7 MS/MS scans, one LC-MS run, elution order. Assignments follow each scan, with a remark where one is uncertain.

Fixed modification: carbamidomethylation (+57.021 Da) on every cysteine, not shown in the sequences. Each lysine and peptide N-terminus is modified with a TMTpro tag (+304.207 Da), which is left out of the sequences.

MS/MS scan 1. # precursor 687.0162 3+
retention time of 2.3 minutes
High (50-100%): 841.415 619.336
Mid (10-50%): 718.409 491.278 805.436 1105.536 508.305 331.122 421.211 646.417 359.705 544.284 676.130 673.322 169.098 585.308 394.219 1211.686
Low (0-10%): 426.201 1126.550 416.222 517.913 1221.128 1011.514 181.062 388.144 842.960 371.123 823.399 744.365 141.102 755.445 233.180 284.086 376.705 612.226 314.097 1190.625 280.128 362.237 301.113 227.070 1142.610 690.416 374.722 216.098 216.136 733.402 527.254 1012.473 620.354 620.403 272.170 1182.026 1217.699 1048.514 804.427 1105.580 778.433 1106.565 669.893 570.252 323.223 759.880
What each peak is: 272.170 -> y(2); 416.222 -> y(4); 544.284 -> y(5); 673.322 -> y(6); 744.365 -> y(7); 841.415 -> y(8); 421.211 -> y(8)(2+); 1011.514 -> y(10); 1126.550 -> y(11); 362.237 -> b(1); 491.278 -> b(2); 619.336 -> b(3); 718.409 -> b(4); 805.436 -> b(5); 1048.514 -> b(7); 1105.536 -> b(8); 527.254 -> y(5)-NH3; 823.399 -> y(8)-H2O; 141.102 -> int(PA-CO); 169.098 -> int(PA); 216.098 -> int(SQ); 301.113 -> int(QN(+0.98)G); 331.122 -> int(SQN(+0.98)); 388.144 -> int(SQN(+0.98)G); 426.201 -> int(PAEQ); 570.252 -> int(PAEQGS)
Rank 1: GEQVSQN(+0.98)GLPAEQGSPR
Certainty: almost certain, 98%

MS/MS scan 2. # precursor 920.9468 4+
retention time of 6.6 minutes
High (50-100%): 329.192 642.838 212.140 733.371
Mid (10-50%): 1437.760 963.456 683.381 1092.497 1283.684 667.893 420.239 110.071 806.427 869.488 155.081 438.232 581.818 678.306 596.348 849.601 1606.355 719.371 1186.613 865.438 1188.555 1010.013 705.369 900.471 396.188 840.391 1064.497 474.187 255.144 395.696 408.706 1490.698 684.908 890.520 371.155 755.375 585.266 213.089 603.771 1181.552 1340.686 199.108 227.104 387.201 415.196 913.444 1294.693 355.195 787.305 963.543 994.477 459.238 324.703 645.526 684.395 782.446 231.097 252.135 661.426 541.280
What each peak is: 329.192 -> y(3); 596.348 -> y(6); 683.381 -> y(7); 782.446 -> y(8); 869.488 -> y(9); 1186.613 -> y(12); 1283.684 -> y(13); 1340.686 -> y(14); 1437.760 -> y(15); 719.371 -> y(15)(2+); 913.444 -> y(19)(2+); 420.239 -> b(1); 733.371 -> b(4); 963.456 -> b(6); 1092.497 -> b(7); 1490.698 -> b(26)-NH3(2+); 705.369 -> a(4); 1064.497 -> a(7); 252.135 -> int(PGP); 355.195 -> int(VSPA); 415.196 -> int(PPGY)
Rank 1: DSPETEEN(+0.98)PAPEPRSATEPGPPGYSVSPAVPGR via the M+1 peak
Certainty: more likely than not, 75%
Alternative assignments: DSPETEENPAPEPRSATEPGPPGYSVSPAVPGR via the M+2 peak (less likely, 15%)
The extra dalton could be deamidation or an isotope peak.

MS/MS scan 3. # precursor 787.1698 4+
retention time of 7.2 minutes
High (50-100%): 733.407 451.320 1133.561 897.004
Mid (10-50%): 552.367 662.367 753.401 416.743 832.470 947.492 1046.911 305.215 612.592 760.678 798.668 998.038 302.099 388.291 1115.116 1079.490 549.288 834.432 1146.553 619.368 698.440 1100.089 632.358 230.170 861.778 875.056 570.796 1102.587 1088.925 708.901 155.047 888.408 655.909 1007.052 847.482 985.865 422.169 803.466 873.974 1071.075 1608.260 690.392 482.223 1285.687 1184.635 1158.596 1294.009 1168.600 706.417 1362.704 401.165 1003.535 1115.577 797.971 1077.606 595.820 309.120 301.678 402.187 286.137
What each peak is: 451.320 -> y(1); 552.367 -> y(2); 1007.052 -> y(12)(2+); 1100.089 -> y(14)(2+); 549.288 -> b(2); 662.367 -> b(3); 733.407 -> b(4); 832.470 -> b(5); 947.492 -> b(6); 1133.561 -> b(8); 998.038 -> y(12)-H2O(2+); 286.137 -> int(AVN(+0.98)); 302.099 -> int(N(+0.98)GE); 401.165 -> int(VN(+0.98)GE); 619.368 -> int(EGK); 305.215 -> whole tag
Rank 1: EDIAVN(+0.98)GEVEGKEEVEQETK
Certainty: highly likely, 90%

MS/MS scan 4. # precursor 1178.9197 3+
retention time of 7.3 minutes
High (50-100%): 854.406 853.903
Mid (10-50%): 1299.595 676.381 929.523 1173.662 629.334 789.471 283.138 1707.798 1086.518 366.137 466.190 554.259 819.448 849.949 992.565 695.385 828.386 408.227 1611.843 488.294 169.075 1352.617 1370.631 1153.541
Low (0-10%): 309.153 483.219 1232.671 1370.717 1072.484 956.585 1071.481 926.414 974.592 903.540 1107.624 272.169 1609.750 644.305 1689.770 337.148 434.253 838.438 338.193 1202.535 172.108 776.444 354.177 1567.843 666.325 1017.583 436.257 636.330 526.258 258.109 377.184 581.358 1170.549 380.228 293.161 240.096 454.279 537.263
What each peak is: 272.169 -> y(2); 644.305 -> y(5); 1071.481 -> y(10); 1170.549 -> y(11); 1299.595 -> y(12); 1370.631 -> y(13); 1609.750 -> y(16); 853.903 -> y(17)(2+); 434.253 -> b(1); 676.381 -> b(3); 789.471 -> b(4); 849.949 -> b(13)(2+); 926.414 -> y(9)-NH3; 1153.541 -> y(11)-NH3; 1352.617 -> y(13)-H2O; 1689.770 -> y(17)-NH3; 1086.518 -> y(22)-H2O(2+); 258.109 -> int(GQ(+0.98)A); 537.263 -> int(PPAAAE); 854.406 -> y(17)(2+) iso1; 1072.484 -> y(10) iso1
Rank 1: EELLRAQEAPGQ(+0.98)AEPPAAAEVQGAGNENEPR via the M+1 peak
Certainty: about even, 50%
Alternative assignments: EELLRAQ(+0.98)EAPGQAEPPAAAEVQGAGNENEPR via the M+1 peak (about even, 40%)

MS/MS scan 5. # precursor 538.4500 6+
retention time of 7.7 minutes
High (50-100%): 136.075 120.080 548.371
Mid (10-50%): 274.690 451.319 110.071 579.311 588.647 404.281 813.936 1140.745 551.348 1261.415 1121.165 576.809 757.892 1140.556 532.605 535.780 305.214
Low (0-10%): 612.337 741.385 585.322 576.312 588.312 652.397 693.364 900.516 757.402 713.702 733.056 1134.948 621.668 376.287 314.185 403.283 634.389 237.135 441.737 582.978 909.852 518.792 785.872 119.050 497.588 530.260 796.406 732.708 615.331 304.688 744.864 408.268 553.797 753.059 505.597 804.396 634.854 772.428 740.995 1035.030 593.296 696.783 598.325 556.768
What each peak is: 451.319 -> y(1); 548.371 -> y(2); 274.690 -> y(2)(2+); 404.281 -> b(1); 551.348 -> b(2); 652.397 -> b(3); 900.516 -> b(5); 576.312 -> b(7)(2+); 693.364 -> b(9)(2+); 757.402 -> b(10)(2+); 813.936 -> b(11)(2+); 588.647 -> b(12)(3+); 621.668 -> b(13)(3+); 713.702 -> b(15)(3+); 634.389 -> b(3)-H2O; 376.287 -> a(1); 237.135 -> int(HV); 110.071 -> Imm-H; 120.080 -> Imm-F; 136.075 -> Imm-Y; 305.214 -> whole tag; 576.809 -> b(7)(2+) iso1
Rank 1: VFTFTHNPHQLHVFETCYNPK via the M+1 peak
Certainty: almost certain, 98%

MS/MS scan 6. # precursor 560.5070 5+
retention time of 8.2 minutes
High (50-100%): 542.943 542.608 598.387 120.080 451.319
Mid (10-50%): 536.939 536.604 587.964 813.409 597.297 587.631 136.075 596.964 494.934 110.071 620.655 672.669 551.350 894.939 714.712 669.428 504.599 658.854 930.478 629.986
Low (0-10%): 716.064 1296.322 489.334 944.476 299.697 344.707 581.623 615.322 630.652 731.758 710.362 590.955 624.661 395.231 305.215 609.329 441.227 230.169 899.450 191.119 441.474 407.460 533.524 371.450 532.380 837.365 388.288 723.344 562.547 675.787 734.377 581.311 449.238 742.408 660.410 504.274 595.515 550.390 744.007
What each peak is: 451.319 -> y(1); 598.387 -> y(2); 299.697 -> y(2)(2+); 669.428 -> y(3); 551.350 -> b(2); 344.707 -> b(3)(2+); 395.231 -> b(4)(2+); 658.854 -> b(9)(2+); 813.409 -> b(12)(2+); 542.608 -> b(12)(3+); 894.939 -> b(13)(2+); 596.964 -> b(13)(3+); 944.476 -> b(14)(2+); 629.986 -> b(14)(3+); 672.669 -> b(15)(3+); 710.362 -> b(16)(3+); 660.410 -> a(3); 110.071 -> Imm-H; 120.080 -> Imm-F; 136.075 -> Imm-Y; 305.215 -> whole tag; 542.943 -> b(12)(3+) iso1; 597.297 -> b(13)(3+) iso1
Rank 1: FVHTSFHGVGHDYVQLAFK via the M+1 peak
Certainty: almost certain, 99%

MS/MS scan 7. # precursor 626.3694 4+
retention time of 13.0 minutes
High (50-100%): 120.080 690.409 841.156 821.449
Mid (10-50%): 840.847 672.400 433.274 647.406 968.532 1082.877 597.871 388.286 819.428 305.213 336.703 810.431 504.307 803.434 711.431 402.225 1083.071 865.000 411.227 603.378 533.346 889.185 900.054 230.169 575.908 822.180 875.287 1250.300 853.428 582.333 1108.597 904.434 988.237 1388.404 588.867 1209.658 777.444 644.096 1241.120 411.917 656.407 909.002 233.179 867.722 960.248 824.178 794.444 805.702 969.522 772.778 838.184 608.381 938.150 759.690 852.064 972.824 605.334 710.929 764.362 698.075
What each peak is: 533.346 -> y(4)(2+); 597.871 -> y(5)(2+); 647.406 -> y(6)(2+); 711.431 -> y(8)(2+); 433.274 -> b(1); 504.307 -> b(2); 603.378 -> b(3); 690.409 -> b(4); 821.449 -> b(5); 968.532 -> b(6); 1209.658 -> b(9); 588.867 -> y(5)-H2O(2+); 672.400 -> b(4)-H2O; 803.434 -> b(5)-H2O; 120.080 -> Imm-F; 305.213 -> whole tag
Rank 1: QAVSMFLGAVEE(-18.01)AKK
Certainty: more likely than not, 70%
Alternative assignments: QAVSMFLGAVE(-18.01)EAKK (less likely, 15%)
The site of the modification is ambiguous.

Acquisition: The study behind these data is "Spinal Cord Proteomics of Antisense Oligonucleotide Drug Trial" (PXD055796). Sample: Homo sapiens. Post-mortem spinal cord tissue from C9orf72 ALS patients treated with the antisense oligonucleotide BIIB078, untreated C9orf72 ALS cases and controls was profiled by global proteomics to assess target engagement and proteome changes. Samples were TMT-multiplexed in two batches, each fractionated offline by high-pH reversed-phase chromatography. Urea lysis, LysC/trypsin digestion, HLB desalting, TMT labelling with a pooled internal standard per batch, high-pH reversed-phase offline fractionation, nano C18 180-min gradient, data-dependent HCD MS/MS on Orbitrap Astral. Sample conditions: run type: fraction series; material: spinal cord tissue; extract: high-pH reversed-phase peptide fraction; fraction: 28. The enzyme used for digestion was trypsin. Precursors were fragmented using HCD; instrument: Orbitrap Astral.